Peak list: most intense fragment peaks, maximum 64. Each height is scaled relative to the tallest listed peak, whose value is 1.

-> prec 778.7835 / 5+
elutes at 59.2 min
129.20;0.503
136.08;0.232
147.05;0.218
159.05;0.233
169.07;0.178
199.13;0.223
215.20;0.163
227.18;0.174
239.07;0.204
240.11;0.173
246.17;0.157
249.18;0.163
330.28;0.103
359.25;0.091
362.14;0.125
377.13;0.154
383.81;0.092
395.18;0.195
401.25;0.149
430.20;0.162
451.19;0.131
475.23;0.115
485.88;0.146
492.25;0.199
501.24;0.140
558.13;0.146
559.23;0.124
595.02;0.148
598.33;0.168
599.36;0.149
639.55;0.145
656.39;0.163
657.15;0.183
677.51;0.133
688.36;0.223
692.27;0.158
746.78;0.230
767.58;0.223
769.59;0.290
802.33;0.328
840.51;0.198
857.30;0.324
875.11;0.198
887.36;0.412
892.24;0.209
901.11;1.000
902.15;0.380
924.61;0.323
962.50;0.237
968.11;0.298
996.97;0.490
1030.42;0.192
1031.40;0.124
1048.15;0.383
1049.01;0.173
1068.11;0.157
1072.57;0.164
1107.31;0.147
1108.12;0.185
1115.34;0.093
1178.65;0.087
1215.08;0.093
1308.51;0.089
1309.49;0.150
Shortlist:
1. HEQPPVNVSELETMHRLVTAENFDENAVRAQAEK as its M+1 isotope [85%]
2. HEQPPVNVSELETMHRLVTAEN(deam)FDENAVRAQAEK [5%]
PTMs: none
Elemental formula: C165H262N50O57S
Explained intensity: 27%
Bond coverage: 9 of 33
Precursor neutral mass: 3888.881 Da (M+1 peak)
Residues whose order the peaks leave open: H1-Q3, P5-V6, S9-T13, M14-A27, V28-A30, Q31-E33
Matched peaks, taking the likeliest candidate: 129.20 [y(1)-18], 147.05 [y(1)], 239.07 [a(2)], 377.13 [b(3)-18], 395.18 [b(3)], 401.25 [y(7)^2], 451.19 [b(8)^2], 475.23 [y(4)], 492.25 [b(4)], 688.36 [b(6)], 802.33 [b(7)], 887.36 [y(23)^3 or b(23)^3], 996.97 [y(26)^3], 1068.11 [y(28)^3], 1215.08 [y(21)^2]

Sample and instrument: The protease used was trypsin. Acquisition details: instrument Orbitrap Fusion, fragmentation HCD. Low-resolution MS/MS; allow 0.5 m/z on fragment masses.